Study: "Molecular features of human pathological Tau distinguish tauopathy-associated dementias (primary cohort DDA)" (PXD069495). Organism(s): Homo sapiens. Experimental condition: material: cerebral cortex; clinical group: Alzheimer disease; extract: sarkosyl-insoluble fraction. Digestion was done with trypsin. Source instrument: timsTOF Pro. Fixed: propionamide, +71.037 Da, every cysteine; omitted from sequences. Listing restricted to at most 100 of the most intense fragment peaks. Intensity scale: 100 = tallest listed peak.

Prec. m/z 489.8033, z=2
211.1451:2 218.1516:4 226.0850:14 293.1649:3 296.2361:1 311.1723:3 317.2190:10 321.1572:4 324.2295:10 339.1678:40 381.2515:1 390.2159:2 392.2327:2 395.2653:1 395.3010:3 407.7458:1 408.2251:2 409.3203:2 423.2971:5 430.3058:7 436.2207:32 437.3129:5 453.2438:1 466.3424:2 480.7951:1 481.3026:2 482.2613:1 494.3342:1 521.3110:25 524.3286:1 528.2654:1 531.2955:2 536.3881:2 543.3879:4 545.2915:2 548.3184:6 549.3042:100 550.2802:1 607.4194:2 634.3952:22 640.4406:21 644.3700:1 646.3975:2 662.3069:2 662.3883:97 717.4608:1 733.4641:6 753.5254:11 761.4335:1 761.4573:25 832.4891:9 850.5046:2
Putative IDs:
* QD(-h2o)LPILVAK, probability 0.90
PTMs: dehydration on D2; Elemental formula: C46H79N11O12; Calculated monoisotopic mass: 977.5910 Da; Bond coverage: 7 of 8; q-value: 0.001; From protein: Neurocan core protein (NCAN, O14594); Measured neutral mass: 977.592 Da
Annotated peaks:
b5 549.30
b6 662.39
b3 339.17
b4 436.22
a5 521.31
b7 761.46
a6 634.40
y6 640.44
b2 226.09
y7 753.53
y3 317.22
int(LPI) 324.23
b8 832.49
y4 430.31
a7 733.46
int(PILV) 423.30
int(LPIL) 437.31
y2 218.15
y5 543.39
b3-H2O 321.16
a3 311.17
a4 408.23
int(LP) 211.15
b5-H2O 531.30
p-H2O 2+ 480.80
int(PILVA) 494.33